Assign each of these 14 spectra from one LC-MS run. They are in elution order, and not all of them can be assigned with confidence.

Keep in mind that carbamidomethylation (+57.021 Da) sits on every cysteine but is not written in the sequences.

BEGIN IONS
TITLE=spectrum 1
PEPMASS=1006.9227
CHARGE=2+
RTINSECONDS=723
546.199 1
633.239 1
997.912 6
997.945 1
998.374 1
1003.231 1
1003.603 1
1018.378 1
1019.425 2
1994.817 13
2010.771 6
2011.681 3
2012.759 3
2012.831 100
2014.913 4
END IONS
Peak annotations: 546.199 -> y3 | 633.239 -> y4 | 997.912 -> p-H2O²⁺ | 2012.831 -> p
Matches:
  ERECNPPNSQPASY(ph)QR	0.50
  ERECNPPNSQPAS(ph)YQR	0.10
The doubt is over which residue is modified.

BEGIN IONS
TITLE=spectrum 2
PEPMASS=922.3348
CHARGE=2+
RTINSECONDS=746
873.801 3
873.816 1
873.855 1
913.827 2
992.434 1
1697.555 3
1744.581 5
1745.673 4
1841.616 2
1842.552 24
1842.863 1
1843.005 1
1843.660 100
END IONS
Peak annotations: 992.434 -> y9 | 1697.555 -> b13 | 913.827 -> p-NH3²⁺ | 1843.660 -> p
Matches:
  Y(ph)Y(ph)LHDDREGEGSDK	0.55

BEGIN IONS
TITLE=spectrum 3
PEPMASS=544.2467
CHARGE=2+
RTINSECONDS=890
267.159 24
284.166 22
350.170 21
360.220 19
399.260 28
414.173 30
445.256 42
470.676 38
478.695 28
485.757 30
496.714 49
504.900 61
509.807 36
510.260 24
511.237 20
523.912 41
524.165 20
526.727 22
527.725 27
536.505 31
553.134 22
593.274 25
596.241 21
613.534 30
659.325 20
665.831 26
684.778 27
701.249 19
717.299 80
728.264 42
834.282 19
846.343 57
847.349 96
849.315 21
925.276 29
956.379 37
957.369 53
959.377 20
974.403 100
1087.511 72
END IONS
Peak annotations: 360.220 -> y4 | 717.299 -> y6 | 846.343 -> y7 | 974.403 -> y8 | 728.264 -> b5 | 956.379 -> y8-H2O | 957.369 -> y8-NH3 | 478.695 -> y8-H2O²⁺
Matches:
  LQEY(ph)NVGGK	0.99

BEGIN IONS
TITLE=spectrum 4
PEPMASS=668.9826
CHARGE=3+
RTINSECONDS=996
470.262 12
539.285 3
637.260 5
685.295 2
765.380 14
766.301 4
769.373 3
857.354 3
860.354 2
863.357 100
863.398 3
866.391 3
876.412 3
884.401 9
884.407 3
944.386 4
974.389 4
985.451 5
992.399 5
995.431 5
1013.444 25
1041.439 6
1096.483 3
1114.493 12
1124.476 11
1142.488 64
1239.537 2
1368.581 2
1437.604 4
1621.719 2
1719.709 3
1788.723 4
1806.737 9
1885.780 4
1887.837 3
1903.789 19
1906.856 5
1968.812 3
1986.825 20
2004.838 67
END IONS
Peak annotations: 863.357 -> y7 | 765.380 -> y7-H3PO4
Matches:
  RELCSLPATNTET(ph)HPAK	0.40
  RELCSLPATNT(ph)ETHPAK	0.10
The doubt is over which residue is modified.

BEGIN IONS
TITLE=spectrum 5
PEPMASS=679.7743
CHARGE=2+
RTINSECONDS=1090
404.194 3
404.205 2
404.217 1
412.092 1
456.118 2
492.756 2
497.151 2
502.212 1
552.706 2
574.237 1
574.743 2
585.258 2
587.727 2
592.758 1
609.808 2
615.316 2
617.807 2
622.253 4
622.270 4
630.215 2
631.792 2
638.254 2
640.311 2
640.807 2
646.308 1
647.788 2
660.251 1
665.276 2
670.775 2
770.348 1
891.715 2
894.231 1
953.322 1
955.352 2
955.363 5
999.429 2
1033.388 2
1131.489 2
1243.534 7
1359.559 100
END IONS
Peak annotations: 404.194 -> y3 | 1033.388 -> y7 | 1243.534 -> y9 | 622.270 -> y9²⁺ | 955.352 -> b7 | 670.775 -> p-H2O²⁺
Matches:
  DPLY(ph)RDDPCK	0.90

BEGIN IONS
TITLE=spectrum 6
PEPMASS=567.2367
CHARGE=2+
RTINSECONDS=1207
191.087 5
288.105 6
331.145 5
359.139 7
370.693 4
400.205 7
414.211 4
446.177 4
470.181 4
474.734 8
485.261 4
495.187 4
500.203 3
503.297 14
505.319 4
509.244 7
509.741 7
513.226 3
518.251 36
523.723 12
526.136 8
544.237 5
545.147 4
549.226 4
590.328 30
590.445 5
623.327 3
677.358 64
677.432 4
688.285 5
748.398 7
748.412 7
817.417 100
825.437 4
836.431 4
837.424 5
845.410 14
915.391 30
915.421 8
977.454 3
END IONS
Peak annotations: 503.297 -> y5 | 590.328 -> y6 | 677.358 -> y7 | 748.398 -> y8 | 915.391 -> y9 | 523.723 -> y10²⁺ | 817.417 -> y9-H3PO4 | 474.734 -> y10-H3PO4²⁺ | 288.105 -> b3-H3PO4 | 359.139 -> b4-H3PO4 | 446.177 -> b5-H3PO4 | 526.136 -> b5-H2O | 191.087 -> a2 | 518.251 -> p-H3PO4²⁺
Matches:
  SMS(ph)ASSGLSAR	0.99

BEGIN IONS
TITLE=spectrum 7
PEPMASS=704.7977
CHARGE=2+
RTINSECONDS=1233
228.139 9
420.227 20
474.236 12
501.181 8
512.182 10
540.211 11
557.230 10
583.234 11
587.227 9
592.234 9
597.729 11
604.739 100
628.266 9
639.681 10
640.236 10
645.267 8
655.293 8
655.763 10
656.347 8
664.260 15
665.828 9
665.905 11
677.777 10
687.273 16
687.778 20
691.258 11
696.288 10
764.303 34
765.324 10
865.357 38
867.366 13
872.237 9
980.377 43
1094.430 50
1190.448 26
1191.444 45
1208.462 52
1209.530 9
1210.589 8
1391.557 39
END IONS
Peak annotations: 420.227 -> y3 | 764.303 -> y5 | 865.357 -> y6 | 980.377 -> y7 | 1094.430 -> y8 | 1208.462 -> y9 | 604.739 -> y9²⁺ | 1190.448 -> y9-H2O | 1191.444 -> y9-NH3 | 696.288 -> p-NH3²⁺
Matches:
  SINNDTTY(ph)CIK	0.99

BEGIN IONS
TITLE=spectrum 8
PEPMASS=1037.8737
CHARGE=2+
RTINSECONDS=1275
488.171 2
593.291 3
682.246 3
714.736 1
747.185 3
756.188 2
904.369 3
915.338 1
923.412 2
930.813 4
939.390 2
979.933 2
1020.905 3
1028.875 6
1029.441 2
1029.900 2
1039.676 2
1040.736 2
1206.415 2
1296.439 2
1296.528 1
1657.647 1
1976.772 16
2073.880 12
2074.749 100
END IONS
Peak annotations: 593.291 -> y5 | 939.390 -> y8 | 682.246 -> b6 | 1028.875 -> p-H2O²⁺ | 2074.749 -> p
Matches:
  KS(ph)PSSDSWT(ph)CADTSTER	0.20
  KS(ph)PSSDS(ph)WTCADTSTER	0.20
The doubt is over which residue is modified.

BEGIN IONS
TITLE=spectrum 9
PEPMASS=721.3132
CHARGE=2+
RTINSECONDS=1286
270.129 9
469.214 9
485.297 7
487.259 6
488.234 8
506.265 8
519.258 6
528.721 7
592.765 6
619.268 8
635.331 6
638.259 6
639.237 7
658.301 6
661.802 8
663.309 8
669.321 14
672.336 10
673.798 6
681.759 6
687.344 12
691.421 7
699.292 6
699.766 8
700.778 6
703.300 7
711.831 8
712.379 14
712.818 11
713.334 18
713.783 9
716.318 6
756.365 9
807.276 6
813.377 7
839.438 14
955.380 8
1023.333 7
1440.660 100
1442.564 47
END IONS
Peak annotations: 519.258 -> y5 | 687.344 -> y7 | 955.380 -> y9 | 528.721 -> y10²⁺ | 669.321 -> y7-H2O | 756.365 -> y8-H3PO4 | 619.268 -> y13-H2O²⁺ | 469.214 -> b5-H2O
Matches:
  WGAATTS(ph)PAASDAR	0.80
  WGAATT(ph)SPAASDAR	0.10
The doubt is over which residue is modified.

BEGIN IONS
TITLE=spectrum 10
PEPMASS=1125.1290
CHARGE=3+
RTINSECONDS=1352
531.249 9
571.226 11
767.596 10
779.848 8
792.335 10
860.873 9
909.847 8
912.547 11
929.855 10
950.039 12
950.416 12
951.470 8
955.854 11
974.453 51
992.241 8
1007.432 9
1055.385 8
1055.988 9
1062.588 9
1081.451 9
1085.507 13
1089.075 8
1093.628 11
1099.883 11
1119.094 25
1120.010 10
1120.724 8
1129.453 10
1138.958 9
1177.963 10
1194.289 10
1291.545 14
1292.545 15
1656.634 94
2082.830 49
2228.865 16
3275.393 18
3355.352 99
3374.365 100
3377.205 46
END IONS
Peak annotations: 974.453 -> y10 | 571.226 -> y11²⁺ | 1656.634 -> y16 | 2082.830 -> y20 | 1177.963 -> y24²⁺ | 1291.545 -> b14 | 1292.545 -> b14 13C
Matches:
  QPGSTAQYDAGAGSPEAEPTDSDS(ph)PPSSSADASR	0.55

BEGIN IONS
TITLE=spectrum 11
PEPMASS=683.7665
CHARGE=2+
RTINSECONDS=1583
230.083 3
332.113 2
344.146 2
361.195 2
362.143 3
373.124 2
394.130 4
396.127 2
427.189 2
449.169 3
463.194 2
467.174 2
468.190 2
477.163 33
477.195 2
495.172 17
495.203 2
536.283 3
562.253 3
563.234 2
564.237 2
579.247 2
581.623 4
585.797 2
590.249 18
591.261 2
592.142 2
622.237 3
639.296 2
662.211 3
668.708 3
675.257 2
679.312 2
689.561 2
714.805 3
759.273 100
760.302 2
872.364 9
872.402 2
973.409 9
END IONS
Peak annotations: 662.211 -> y4 | 759.273 -> y5 | 872.364 -> y6 | 973.409 -> y7 | 394.130 -> b3 | 495.172 -> b4 | 477.163 -> b4-H2O | 590.249 -> b5-H2O | 675.257 -> p-NH3²⁺
Matches:
  DDYTIPDEY(ph)R	0.90

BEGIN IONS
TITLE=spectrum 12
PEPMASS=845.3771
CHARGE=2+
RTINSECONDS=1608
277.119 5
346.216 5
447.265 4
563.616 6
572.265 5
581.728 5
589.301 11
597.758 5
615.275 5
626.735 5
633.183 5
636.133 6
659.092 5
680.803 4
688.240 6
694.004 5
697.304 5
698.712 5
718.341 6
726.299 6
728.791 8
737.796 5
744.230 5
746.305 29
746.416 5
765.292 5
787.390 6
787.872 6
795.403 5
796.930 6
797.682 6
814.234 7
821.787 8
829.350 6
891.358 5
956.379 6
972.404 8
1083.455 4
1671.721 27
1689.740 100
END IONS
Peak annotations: 615.275 -> y5 | 972.404 -> y8 | 746.305 -> y12²⁺ | 346.216 -> b3 | 589.301 -> b5 | 718.341 -> b6 | 737.796 -> y12-NH3²⁺ | 1689.740 -> p
Matches:
  VVFENEQDNSS(ph)LTK	0.35
  VVFENEQDNS(ph)SLTK	0.30
  VVFENEQDNSSLT(ph)K	0.25
The doubt is over which residue is modified.

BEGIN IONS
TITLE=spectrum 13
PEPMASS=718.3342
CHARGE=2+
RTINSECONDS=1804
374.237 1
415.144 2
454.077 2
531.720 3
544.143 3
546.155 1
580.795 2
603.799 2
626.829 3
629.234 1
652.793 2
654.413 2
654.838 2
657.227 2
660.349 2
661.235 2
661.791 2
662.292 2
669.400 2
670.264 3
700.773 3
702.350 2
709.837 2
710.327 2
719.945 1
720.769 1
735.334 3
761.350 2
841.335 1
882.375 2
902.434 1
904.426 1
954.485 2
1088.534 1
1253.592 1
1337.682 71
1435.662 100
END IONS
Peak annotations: 954.485 -> y8 | 735.334 -> b6 | 531.720 -> b9²⁺ | 652.793 -> b11²⁺ | 603.799 -> b11-H3PO4²⁺ | 1435.662 -> p
Matches:
  AS(ph)SRPRPDDLEI	0.45
  ASS(ph)RPRPDDLEI	0.45
The doubt is over which residue is modified.

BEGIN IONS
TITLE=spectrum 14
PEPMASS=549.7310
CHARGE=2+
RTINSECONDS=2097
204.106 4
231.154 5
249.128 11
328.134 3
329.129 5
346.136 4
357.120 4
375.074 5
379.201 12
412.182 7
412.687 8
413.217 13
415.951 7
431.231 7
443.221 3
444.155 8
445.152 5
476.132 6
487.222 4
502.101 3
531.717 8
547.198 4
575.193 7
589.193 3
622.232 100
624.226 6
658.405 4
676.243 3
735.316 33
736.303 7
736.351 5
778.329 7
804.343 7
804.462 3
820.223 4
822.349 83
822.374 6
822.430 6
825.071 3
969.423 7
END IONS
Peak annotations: 379.201 -> y3 | 622.232 -> y4 | 735.316 -> y5 | 822.349 -> y6 | 969.423 -> y7 | 804.343 -> y6-H2O | 329.129 -> internal IY(ph)-CO | 357.120 -> internal IY(ph) | 444.155 -> internal SIY(ph) | 575.193 -> internal SIY(ph)M
Matches:
  EFSIY(ph)MTK	0.99

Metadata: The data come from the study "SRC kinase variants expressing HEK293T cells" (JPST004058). This one is from Homo sapiens. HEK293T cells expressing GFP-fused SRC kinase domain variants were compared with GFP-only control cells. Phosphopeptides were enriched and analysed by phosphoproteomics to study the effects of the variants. Recorded for this sample: strain: HEK293T; material: cell lysate; extract: TiO2 phosphopeptide enrichment. Digestion enzyme: trypsin.